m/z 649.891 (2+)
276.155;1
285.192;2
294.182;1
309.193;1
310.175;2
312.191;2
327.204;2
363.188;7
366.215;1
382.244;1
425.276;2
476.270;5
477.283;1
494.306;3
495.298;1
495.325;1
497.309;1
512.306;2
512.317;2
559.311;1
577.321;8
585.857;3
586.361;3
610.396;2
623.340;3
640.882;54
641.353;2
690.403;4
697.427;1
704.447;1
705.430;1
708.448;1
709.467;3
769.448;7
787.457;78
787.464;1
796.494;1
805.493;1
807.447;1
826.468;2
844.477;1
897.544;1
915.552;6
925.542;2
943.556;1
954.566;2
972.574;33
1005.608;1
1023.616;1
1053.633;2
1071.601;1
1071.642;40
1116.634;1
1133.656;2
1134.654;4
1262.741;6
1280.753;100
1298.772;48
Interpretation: QVVGKPLTLSEK
ID confidence: 0.99
Mods: none
Theoretical neutral mass: 1297.7606 Da
Explained intensity: 72%
Cleavages seen: 10 of 11
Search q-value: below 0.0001
From protein: Aconitate hydratase A (D1632_00970, A0A3M7LEP3)
Residues whose order the peaks leave open: E11-K12
Fragment annotation:
276.155;1 = y2
285.192;2 = VGK internal
294.182;1 = PLT-H2O internal
309.193;1 = b3-H2O
310.175;2 = b3-NH3
312.191;2 = PLT internal
327.204;2 = b3
363.188;7 = y3
366.215;1 = b4-H2O
382.244;1 = VGKP internal
425.276;2 = PLTL internal
476.270;5 = y4
477.283;1 = unknown
494.306;3 = b5-H2O
495.298;1 = b5-NH3
495.325;1 = unknown
497.309;1 = unknown
512.306;2 = PLTLS internal
512.317;2 = b5
559.311;1 = y5-H2O
577.321;8 = y5
585.857;3 = y11++
586.361;3 = y11++ 13C
610.396;2 = unknown
623.340;3 = unknown
640.882;54 = p-H2O++
641.353;2 = PLTLSE internal
690.403;4 = y6
697.427;1 = unknown
704.447;1 = b7-H2O
705.430;1 = b7-NH3
708.448;1 = unknown
709.467;3 = unknown
769.448;7 = y7-H2O
787.457;78 = y7
787.464;1 = unknown
796.494;1 = unknown
805.493;1 = b8-H2O
807.447;1 = unknown
826.468;2 = unknown
844.477;1 = unknown
897.544;1 = y8-H2O
915.552;6 = y8
925.542;2 = unknown
943.556;1 = unknown
954.566;2 = y9-H2O
972.574;33 = y9
1005.608;1 = b10-H2O
1023.616;1 = b10
1053.633;2 = y10-H2O
1071.601;1 = unknown
1071.642;40 = y10
1116.634;1 = unknown
1133.656;2 = unknown
1134.654;4 = b11-H2O
1262.741;6 = unknown
1280.753;100 = unknown
1298.772;48 = p

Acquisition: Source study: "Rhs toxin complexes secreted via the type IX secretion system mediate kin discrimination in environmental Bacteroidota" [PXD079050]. The biological material was derived from Chryseobacterium nematophagum. Sample conditions: material: culture supernatant (secreted proteins); time: overnight culture; extract: TCA precipitation. Digestion: trypsin. The spectra were recorded on timsTOF HT.